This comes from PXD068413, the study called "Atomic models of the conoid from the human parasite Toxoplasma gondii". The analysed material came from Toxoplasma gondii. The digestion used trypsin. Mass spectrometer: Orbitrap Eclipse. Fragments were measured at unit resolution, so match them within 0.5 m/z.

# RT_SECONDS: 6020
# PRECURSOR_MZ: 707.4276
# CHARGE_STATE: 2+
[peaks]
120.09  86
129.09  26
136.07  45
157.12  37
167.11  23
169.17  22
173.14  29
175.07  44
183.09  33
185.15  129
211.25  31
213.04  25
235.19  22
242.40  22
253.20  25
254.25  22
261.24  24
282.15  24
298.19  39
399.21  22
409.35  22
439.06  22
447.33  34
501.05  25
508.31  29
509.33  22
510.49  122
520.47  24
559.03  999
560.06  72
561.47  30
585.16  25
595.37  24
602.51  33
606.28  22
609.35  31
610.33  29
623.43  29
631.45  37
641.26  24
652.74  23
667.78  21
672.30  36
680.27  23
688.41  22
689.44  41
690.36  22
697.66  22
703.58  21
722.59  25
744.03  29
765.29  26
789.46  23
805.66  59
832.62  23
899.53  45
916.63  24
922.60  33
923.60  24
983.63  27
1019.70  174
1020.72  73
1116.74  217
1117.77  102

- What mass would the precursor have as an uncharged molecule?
  Subtract 1.00728 from the m/z and multiply the result by 2: 1412.841 Da.

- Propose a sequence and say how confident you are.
  LALPPSLLSYLAR - 0.99

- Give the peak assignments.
  175.07 (y1), 609.35 (y5), 722.59 (y6), 922.60 (y8), 1019.70 (y9), 510.49 (y9^2), 1116.74 (y10), 559.03 (y10^2), 185.15 (b2), 298.19 (b3), 805.66 (b8), 167.11 (b2-18), 561.47 (b6-18), 136.07 (imm Y), 923.60 (y8 iso1), 1020.72 (y9 iso1), 1117.77 (y10 iso1)

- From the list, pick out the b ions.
  b2, b3 and b8.

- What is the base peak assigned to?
  The peak at m/z 559.03 is the ion y10^2, which here means the last 10 residues (PPSLLSYLAR), charge 2+.

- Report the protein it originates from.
  Uncharacterized protein (TGME49_313770, S8EU38), residues 284 to 296.

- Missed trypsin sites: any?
  Count: 0.